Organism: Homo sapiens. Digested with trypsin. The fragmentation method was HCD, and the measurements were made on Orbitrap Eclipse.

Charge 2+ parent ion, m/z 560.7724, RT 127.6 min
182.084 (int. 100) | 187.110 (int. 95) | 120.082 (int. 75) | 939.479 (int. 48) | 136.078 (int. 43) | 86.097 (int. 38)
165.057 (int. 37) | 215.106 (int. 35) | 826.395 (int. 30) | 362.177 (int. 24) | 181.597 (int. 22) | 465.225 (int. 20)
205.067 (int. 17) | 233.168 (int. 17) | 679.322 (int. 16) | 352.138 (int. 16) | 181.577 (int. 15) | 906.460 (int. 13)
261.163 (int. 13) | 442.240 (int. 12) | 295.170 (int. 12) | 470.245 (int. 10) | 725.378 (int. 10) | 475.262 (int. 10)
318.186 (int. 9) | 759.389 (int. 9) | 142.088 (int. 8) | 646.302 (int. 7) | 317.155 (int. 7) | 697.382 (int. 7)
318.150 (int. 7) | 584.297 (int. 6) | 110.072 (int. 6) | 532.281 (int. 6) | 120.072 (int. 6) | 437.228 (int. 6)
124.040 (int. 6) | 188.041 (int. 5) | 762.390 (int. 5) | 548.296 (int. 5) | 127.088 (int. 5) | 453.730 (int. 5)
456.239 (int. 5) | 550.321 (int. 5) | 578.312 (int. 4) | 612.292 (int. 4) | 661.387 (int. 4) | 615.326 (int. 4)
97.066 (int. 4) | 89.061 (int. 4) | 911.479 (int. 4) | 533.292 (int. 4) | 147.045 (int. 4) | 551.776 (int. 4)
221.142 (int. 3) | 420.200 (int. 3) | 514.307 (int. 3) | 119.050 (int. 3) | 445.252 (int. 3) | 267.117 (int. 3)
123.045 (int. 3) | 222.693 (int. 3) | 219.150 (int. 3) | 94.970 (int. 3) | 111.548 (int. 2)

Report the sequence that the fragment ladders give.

Taking the precursor at m/z 560.7724 with its charge of 2+, we get a neutral mass of 1119.530 Da.

y ladder as read from the C-terminus, with water plus a proton (19.018) as the base:
y1 182.084: +163.066 = Y
y2 295.170: +113.086 = L/I
y3 442.240: +147.070 = F
y5 646.302: +204.062 = a gap that fits G + M(+15.99) (order open)
y6 759.389: +113.087 = L/I
y7 906.460: +147.071 = F
What is left from the last y ion to MH+: 214.08 = a gap that fits D + V (order open)

Take a proton (1.007) as the start and read the b series from the N-terminus:
b2 215.106: +214.099 = a gap that fits D + V (order open)
b3 362.177: +147.071 = F
b4 475.262: +113.085 = L/I
b5 532.281: +57.019 = G
b6 679.322: +147.041 = M(+15.99)
b7 826.395: +147.073 = F
b8 939.479: +113.084 = L/I
Whole peptide (MH+, less water) minus the last b ion: 163.05 = Y

These singly charged ions give only part of the sequence: {214.099}FLGM[Oxidation]FLY. Any L could be I.

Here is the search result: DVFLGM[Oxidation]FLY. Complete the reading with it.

- DV: calculated 214.095, observed 214.099
Total: 1119.531 Da calculated, 1119.530 Da from the precursor.

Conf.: 0.99
Fragment annotation: [(182.084, "y1 +Y"), (295.170, "y2 +L"), (442.240, "y3 +F"), (646.302, "y5 +GM[Oxidation]"), (759.389, "y6 +L"), (906.460, "y7 +F"), (215.106, "b2 +DV"), (362.177, "b3 +F"), (475.262, "b4 +L"), (532.281, "b5 +G"), (679.322, "b6 +M[Oxidation]"), (826.395, "b7 +F"), (939.479, "b8 +L"), (615.326, "b6-CH4SO"), (762.390, "b7-CH4SO"), (187.110, "a2"), (911.479, "a8"), (551.776, "p-H2O++"), (205.067, "int(GM[Oxidation])"), (233.168, "int(FL-CO)"), (261.163, "int(FL)"), (318.186, "int(FLG)"), (352.138, "int(GM[Oxidation]F)"), (465.225, "int(FLGM[Oxidation])"), (86.097, "imm(L/I)"), (120.082, "imm(F)"), (136.078, "imm(Y)")]